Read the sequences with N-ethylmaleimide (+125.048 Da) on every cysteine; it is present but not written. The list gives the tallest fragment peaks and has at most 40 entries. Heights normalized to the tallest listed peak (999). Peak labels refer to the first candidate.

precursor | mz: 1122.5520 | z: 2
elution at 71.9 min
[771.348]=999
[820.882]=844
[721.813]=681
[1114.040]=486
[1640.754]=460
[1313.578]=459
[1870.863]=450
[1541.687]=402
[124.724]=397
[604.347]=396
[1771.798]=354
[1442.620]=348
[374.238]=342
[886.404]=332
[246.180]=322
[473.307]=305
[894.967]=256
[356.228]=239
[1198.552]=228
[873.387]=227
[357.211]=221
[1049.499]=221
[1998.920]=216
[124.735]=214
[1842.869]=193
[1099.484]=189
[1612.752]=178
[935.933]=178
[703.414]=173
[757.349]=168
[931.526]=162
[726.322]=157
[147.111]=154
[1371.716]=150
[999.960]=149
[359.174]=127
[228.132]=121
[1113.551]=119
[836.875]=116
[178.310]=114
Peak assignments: 147.111 -> y(1) +K, 246.180 -> y(2) +V, 374.238 -> y(3) +Q, 473.307 -> y(4) +V, 604.347 -> y(5) +M, 703.414 -> y(6) +V, 931.526 -> y(8) +EV, 1371.716 -> y(12), 894.967 -> y(15)++ +NRF, 726.322 -> b(5), 873.387 -> b(6) +F, 1099.484 -> b(8) +PE, 1198.552 -> b(9) +V, 1313.578 -> b(10) +D, 1442.620 -> b(11) +E, 721.813 -> b(11)++, 1541.687 -> b(12) +V, 771.348 -> b(12)++, 1640.754 -> b(13) +V, 820.882 -> b(13)++, 1771.798 -> b(14) +M, 886.404 -> b(14)++, 1870.863 -> b(15) +V, 935.933 -> b(15)++, 1998.920 -> b(16) +Q, 999.960 -> b(16)++, 1049.499 -> b(17)++ +V, 356.228 -> y(3)-H2O, 357.211 -> y(3)-NH3, 1612.752 -> a(13), 1842.869 -> a(15), 1113.551 -> precursor-H2O++, 1114.040 -> precursor-NH3++, 228.132 -> int VQ, 359.174 -> int MVQ
Best match: YYENRFPEVDEVVMVQVK [confident]
Mods: none | Elemental formula: C102H154N24O31S | Monoisotopic mass: 2243.0933 Da | Precursor mass error: -1.7 ppm | Share of listed intensity explained: 91% | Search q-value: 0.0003 | Measured neutral mass: 2243.089 Da

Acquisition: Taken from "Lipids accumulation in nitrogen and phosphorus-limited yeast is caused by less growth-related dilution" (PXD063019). Organisms in this study: Yarrowia lipolytica and Rhodotorula toruloides. Sample conditions: strain: IFO0880; material: cells; method: label-free data-dependent acquisition, Orbitrap Fusion Lumos. The peptides come from proteins digested with trypsin. The experiment used HCD for fragmentation.